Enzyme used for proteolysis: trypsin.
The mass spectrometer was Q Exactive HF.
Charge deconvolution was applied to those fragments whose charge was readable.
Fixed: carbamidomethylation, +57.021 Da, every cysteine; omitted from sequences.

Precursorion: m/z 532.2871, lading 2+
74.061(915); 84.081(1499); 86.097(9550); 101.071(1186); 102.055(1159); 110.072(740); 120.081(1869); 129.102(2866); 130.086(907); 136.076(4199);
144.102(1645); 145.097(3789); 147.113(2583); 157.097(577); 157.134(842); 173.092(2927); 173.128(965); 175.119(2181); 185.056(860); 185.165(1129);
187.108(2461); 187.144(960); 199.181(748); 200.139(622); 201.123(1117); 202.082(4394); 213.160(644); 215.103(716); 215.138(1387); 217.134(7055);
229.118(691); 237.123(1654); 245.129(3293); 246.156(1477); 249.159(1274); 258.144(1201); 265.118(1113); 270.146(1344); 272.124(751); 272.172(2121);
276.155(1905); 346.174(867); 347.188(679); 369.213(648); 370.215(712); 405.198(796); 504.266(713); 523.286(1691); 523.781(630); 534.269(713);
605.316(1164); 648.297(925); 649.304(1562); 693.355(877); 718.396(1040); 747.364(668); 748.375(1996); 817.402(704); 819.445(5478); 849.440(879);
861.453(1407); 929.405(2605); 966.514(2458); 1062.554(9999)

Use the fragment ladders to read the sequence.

The 2+ precursor at m/z 532.2871 corresponds to a neutral mass of 1062.560 Da.

y ladder from the C-terminus, baseline water + proton = 19.018:
y1 147.113: +128.095 = K
y2 276.155: +129.042 = E
y3 405.198: +129.043 = E
y4 504.266: +99.068 = V
y5 605.316: +101.050 = T
y6 718.396: +113.080 = L/I
y7 819.445: +101.049 = T
y8 966.514: +147.069 = F
From the last y ion to the whole peptide (MH+): 97.05 = P

b fragments, read from the N-terminus, starting with one proton (1.007):
b2 245.129: +244.122 = a gap (could be F + P, or L/I + M, in either order)
b3 346.174: +101.045 = T

The sequence assigned to this spectrum is PFTLTVEEK, and its computed mass is 1062.560 Da. Note that the steps do not separate L from I.

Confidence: 99%
Assigned peaks: 147.11 = y1; 276.16 = y2; 405.20 = y3; 504.27 = y4; 605.32 = y5; 718.40 = y6; 819.45 = y7; 966.51 = y8; 245.13 = b2; 346.17 = b3; 129.10 = y1-H2O; 130.09 = y1-NH3; 258.14 = y2-H2O; 217.13 = a2; 523.29 = parent-H2O 2+; 74.06 = imm(T); 84.08 = imm(K-NH3); 86.10 = imm(L/I); 102.06 = imm(E); 120.08 = imm(F)